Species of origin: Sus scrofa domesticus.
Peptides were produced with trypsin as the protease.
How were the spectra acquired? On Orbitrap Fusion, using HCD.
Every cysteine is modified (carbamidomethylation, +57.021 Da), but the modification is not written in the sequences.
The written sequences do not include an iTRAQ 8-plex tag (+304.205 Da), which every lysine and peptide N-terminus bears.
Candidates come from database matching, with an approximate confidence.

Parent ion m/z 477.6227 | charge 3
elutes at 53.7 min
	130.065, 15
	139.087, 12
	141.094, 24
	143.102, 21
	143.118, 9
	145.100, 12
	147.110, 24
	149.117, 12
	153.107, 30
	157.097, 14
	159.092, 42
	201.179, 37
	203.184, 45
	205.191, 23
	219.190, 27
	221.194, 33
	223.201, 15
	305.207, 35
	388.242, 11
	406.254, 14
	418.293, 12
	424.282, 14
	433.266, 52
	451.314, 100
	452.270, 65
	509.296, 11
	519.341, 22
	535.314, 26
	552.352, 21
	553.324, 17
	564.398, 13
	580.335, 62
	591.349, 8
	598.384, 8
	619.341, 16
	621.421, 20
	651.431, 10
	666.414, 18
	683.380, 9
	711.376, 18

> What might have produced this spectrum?
FQMVGLK
Assignment confidence: almost certain
Other possibilities: nothing close

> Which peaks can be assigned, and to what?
{"451.31": "y1", "580.34": "b2", "621.42": "y3", "711.38": "b3", "424.28": "a1", "564.40": "y2", "683.38": "a3"}